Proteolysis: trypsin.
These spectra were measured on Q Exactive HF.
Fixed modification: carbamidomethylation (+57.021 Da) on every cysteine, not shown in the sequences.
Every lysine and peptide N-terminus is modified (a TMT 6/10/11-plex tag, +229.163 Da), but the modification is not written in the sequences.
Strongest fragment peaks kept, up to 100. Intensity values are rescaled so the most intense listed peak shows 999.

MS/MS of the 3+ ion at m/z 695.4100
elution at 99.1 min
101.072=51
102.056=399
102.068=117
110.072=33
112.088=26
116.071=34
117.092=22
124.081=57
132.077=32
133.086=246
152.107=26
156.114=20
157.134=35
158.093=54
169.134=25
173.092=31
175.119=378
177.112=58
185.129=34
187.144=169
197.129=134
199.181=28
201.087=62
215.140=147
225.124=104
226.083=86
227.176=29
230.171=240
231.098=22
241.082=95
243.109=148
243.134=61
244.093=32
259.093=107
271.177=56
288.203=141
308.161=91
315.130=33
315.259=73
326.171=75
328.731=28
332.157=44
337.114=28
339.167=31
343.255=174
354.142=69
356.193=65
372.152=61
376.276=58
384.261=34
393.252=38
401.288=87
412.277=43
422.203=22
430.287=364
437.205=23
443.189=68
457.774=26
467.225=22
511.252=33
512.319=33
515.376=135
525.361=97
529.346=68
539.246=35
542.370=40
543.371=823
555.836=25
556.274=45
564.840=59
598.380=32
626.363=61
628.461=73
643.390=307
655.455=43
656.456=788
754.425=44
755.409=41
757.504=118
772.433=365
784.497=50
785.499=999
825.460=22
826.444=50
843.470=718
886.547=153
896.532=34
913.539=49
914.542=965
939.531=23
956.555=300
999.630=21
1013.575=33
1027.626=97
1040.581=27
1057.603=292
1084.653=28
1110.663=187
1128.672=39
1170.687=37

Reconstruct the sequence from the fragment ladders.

Precursor m/z = 695.4100, charge = 3+, neutral mass = 2083.208 Da.

We read the y series from the C-terminus, starting from water plus a proton (19.018):
y1 175.119: +156.101 = R
y2 288.203: +113.084 = L/I
y3 401.288: +113.085 = L/I
y4 529.346: +128.058 = Q
y5 643.390: +114.044 = N
y6 772.433: +129.043 = E
y7 843.470: +71.037 = A
y8 956.555: +113.085 = L/I
y9 1057.603: +101.048 = T
y10 1170.687: +113.084 = L/I
Mass difference, last y ion to MH+: 913.53 = a gap that this step does not resolve

b series, reading in from the N-terminus, initial value a proton (1.007):
b1 343.255: +342.248 = L/I with the terminal +229.16
b2 430.287: +87.032 = S
b3 543.371: +113.084 = L/I
b4 656.456: +113.085 = L/I
b5 785.499: +129.043 = E
b6 914.542: +129.043 = E
b7 1027.626: +113.084 = L/I
b8 1128.672: +101.046 = T

LSLLEELTLAENQLLR is the matched peptide, and its calculated mass is 2083.209 Da. The ladders do not distinguish L from I.

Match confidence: confident, 99%
Peak annotations: b5 = 785.499, b6 = 914.542, b3 = 543.371, b4 = 656.456, y7 = 843.470, immonium E = 102.056, y1 = 175.119, y6 = 772.433, b2 = 430.287, y5 = 643.390, y8 = 956.555, y9 = 1057.603, whole tag = 230.171, b8-H2O = 1110.663, b1 = 343.255, internal LT-CO = 187.144, a6 = 886.547, internal NQ = 243.109, internal LT = 215.140, y2 = 288.203, a3 = 515.376, internal LT-H2O = 197.129, a5 = 757.504, internal EE = 259.093, internal LE-H2O = 225.124, b3-H2O = 525.361, b7 = 1027.626, internal EE-H2O = 241.082, y3 = 401.288, internal EN-H2O = 226.083, a1 = 315.259, a4 = 628.461, internal ENQ-H2O = 354.142, internal AENQ = 443.189, y4 = 529.346, internal NQL = 356.193, internal AE = 201.087, internal LE = 243.134, y5-NH3 = 626.363, internal ENQ = 372.152, y2-NH3 = 271.177, y1-NH3 = 158.093, immonium Q = 101.072, y7-NH3 = 826.444, y6-H2O = 754.425, b2-H2O = 412.277, y6-NH3 = 755.409, b8 = 1128.672, y10 = 1170.687, internal LA-CO = 157.134, internal LA = 185.129, b6-H2O = 896.532, y3-NH3 = 384.261, internal AEN = 315.130, y4-NH3 = 512.319, internal EN = 244.093, internal AE-CO = 173.092, internal LL = 227.176, internal LL-CO = 199.181, y9-NH3 = 1040.581, immonium R-NH3 = 112.088, y8-NH3 = 939.531, internal EE-CO = 231.098, y7-H2O = 825.460, a7 = 999.630